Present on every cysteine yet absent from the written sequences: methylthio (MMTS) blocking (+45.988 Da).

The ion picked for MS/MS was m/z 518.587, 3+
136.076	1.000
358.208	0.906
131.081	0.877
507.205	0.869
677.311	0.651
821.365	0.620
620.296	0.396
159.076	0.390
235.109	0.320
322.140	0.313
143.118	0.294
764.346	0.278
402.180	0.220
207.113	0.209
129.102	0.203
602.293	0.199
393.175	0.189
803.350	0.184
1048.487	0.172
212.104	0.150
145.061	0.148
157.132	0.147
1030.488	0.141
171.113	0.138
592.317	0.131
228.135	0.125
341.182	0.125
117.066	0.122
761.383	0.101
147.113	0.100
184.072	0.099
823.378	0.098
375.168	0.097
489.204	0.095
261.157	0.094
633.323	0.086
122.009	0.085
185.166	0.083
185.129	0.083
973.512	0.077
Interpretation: SAYALGGLGSGICPNK
Confidence in the match: secure
Mods: only the fixed ones
Elemental formula: C66H108N18O21S2
Intensity explained: 88%
Bonds covered: 11 of 15
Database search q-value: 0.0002
Protein: Carbamoyl-phosphate synthase [ammonia], mitochondrial (Cps1, P07756)
Location: 588-603
Precursor neutral mass: 1552.739 Da
Ion assignments: {"117.066": "int. GS-CO", "129.102": "y1-H2O+", "131.081": "y2++", "136.076": "immonium Y", "143.118": "int. LG-CO", "145.061": "int. GS", "147.113": "y1+", "157.132": "int. AL-CO", "159.076": "b2+", "171.113": "int. LG", "185.129": "int. AL", "207.113": "int. AY-CO", "212.104": "int. PN", "228.135": "int. LGG", "235.109": "int. AY", "261.157": "y2+", "322.140": "b3+", "341.182": "y3-NH3+", "358.208": "y3+", "375.168": "b4-H2O+", "393.175": "b4+", "402.180": "y8-H2O++", "507.205": "y4+", "602.293": "b7-H2O+", "677.311": "y6+", "764.346": "y7+", "803.350": "y8-H2O+", "821.365": "y8+", "1030.488": "y11-H2O+", "1048.487": "y11+"}

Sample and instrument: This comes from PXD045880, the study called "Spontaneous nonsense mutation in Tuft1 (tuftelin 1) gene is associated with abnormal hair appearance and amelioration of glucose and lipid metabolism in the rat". The sample originates from Rattus norvegicus. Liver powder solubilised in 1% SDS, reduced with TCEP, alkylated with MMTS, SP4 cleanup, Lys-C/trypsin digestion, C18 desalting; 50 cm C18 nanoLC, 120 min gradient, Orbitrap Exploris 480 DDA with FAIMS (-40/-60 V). Conditions of this sample: strain: BXH6 recombinant inbred; material: liver; genotype: wild type. The peptides result from digestion with trypsin. Instrument = Orbitrap Exploris 480; fragmentation = HCD.